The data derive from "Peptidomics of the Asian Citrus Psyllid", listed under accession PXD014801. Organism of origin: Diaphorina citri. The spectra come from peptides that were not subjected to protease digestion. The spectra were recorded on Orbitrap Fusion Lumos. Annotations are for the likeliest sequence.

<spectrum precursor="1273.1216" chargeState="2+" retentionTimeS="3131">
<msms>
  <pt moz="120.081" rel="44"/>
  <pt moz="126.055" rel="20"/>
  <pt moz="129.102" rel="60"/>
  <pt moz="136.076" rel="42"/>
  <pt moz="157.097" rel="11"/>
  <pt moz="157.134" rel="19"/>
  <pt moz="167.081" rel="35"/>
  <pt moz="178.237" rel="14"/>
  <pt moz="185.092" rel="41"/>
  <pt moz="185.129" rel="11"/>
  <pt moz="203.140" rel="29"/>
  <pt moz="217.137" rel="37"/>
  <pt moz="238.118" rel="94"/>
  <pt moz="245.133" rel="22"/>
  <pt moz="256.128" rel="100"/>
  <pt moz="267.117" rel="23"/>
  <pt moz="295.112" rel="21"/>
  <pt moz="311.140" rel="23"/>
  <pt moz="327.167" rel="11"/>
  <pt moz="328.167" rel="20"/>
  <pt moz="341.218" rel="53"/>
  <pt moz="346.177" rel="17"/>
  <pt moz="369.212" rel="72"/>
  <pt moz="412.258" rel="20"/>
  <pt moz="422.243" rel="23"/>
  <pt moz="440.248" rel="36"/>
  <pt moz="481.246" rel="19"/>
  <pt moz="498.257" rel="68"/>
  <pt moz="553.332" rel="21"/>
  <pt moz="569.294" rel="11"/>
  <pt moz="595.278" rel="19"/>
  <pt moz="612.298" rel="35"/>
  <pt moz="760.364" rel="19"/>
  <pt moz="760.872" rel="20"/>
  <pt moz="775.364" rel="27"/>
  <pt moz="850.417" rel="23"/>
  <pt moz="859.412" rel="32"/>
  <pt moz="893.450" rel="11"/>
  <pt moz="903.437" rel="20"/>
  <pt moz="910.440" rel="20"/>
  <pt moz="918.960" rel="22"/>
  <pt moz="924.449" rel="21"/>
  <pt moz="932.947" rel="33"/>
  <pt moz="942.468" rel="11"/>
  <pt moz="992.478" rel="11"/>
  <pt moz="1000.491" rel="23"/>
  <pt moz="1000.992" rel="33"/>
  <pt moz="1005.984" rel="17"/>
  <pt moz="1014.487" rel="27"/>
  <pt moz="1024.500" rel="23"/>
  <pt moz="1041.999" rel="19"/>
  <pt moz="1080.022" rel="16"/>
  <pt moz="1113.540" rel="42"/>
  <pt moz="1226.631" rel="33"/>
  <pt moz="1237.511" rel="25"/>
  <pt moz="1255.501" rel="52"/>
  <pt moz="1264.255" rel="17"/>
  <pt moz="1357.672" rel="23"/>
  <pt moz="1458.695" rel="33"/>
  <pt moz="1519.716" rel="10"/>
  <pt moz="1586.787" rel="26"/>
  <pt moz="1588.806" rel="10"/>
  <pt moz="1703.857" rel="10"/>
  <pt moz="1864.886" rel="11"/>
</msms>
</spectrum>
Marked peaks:
203.140  y2 +IA
1113.540  y9
1226.631  y10 +L
1357.672  y11 +M
1458.695  y12 +T
1586.787  y13 +Q
185.129  b2 +LA
369.212  b4 +PS
440.248  b5 +A
553.332  b6 +L
1588.806  b14
1703.857  b15 +D
1080.022  y18-H2O++
422.243  b5-H2O
942.468  b9-NH3
157.134  a2
341.218  a4
412.258  a5
238.118  int. APS-H2O
256.128  int. APS
327.167  int. APSA
328.167  int. TML-H2O
346.177  int. TML
498.257  int. PSALE
612.298  int. PSALEN
120.081  imm F
136.076  imm Y
Assignment: LAPSALENYQTMLRDPTFYMIA
Probability correct: 99%
Chemical formula: C115H177N27O34S2; Calculated mass: 2544.2393 Da; Precursor mass error: -4.2 ppm; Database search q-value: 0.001; From protein: Allergen Cr-PI (LOC103514781, A0A1S4EI64); Taxon: Diaphorina citri